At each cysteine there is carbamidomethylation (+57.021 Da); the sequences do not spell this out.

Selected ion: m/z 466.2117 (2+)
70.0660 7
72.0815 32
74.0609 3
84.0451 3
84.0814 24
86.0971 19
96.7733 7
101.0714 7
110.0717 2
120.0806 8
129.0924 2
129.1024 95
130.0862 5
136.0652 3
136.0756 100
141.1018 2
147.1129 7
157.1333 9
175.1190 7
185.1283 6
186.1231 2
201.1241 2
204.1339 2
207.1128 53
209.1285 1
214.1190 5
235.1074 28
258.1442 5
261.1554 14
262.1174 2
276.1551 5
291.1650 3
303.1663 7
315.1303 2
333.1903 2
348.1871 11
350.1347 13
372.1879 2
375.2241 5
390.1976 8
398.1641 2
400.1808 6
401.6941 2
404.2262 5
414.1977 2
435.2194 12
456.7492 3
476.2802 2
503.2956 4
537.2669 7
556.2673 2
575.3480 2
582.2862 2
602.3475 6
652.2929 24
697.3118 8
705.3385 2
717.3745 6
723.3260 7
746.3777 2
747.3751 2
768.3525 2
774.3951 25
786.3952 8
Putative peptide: YADFSSKN, probability 99%
PTMs: none | Error: +0.6 ppm | Cleavages seen: 7 of 7 | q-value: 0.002 | Residues the ladder does not order: none
Peak identities: 84.08 [K-NH3 immonium]; 120.08 [F immonium]; 136.08 [Y immonium]; 207.11 [a2]; 235.11 [b2]; 261.16 [y2]; 303.17 [internal SSK]; 348.19 [y3]; 350.13 [b3]; 400.18 [b7++]; 435.22 [y4]; 582.29 [y5]; 697.31 [y6]; 768.35 [y7]

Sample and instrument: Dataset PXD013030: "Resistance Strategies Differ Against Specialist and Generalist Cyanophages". The proteins underwent trypsin digestion. Instrument and fragmentation method: Q Exactive, HCD.